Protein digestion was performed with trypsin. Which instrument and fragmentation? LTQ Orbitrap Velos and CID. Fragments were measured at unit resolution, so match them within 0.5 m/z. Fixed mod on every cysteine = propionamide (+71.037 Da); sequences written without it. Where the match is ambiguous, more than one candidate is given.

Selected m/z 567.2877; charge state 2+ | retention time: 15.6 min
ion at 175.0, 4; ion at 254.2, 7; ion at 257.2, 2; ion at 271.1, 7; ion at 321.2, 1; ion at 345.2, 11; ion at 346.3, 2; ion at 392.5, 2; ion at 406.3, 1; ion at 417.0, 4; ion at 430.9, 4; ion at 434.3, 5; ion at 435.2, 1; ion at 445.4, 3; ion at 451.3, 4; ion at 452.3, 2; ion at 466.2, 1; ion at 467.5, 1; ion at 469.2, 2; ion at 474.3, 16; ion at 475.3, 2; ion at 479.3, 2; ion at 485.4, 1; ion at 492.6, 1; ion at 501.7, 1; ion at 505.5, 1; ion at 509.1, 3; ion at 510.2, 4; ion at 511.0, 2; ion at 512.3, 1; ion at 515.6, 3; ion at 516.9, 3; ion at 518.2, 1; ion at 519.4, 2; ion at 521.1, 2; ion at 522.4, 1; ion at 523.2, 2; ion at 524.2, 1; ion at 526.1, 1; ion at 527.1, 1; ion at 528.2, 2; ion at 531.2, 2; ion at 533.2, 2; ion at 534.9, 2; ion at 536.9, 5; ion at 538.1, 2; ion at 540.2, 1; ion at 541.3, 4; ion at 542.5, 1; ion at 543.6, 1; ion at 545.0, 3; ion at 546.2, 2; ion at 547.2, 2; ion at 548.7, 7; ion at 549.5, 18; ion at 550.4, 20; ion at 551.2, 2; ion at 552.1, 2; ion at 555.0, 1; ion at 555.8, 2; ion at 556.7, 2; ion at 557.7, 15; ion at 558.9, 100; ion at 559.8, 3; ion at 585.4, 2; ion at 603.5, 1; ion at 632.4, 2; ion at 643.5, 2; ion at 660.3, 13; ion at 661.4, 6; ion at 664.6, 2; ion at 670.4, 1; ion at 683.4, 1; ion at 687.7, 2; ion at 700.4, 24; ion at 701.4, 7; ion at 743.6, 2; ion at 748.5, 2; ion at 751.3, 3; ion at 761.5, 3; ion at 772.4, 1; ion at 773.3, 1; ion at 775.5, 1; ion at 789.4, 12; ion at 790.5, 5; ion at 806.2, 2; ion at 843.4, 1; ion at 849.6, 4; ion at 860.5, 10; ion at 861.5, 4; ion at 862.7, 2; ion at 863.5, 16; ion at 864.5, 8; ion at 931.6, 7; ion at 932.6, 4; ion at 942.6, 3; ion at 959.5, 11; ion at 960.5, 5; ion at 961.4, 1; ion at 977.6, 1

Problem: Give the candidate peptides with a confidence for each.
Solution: NRYPEEAVR
Estimated confidence: 0.99

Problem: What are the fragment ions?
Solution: 700.4: y(6) | 863.5: y(7) | 474.3: y(4) | 660.3: b(5) | 789.4: b(6) | 345.2: y(3) | 959.5: b(8) | 860.5: b(7) | 864.5: y(7) M+1 | 701.4: y(6) M+1 | 254.2: b(2)-NH3 | 271.1: b(2) | 661.4: b(5) M+1 | 790.5: b(6) M+1 | 960.5: b(8) M+1 | 434.3: b(3) | 861.5: b(7) M+1 | 175.0: y(1) | 475.3: y(4) M+1 | 632.4: a(5) | 585.4: y(5)-H2O | 435.2: b(3) M+1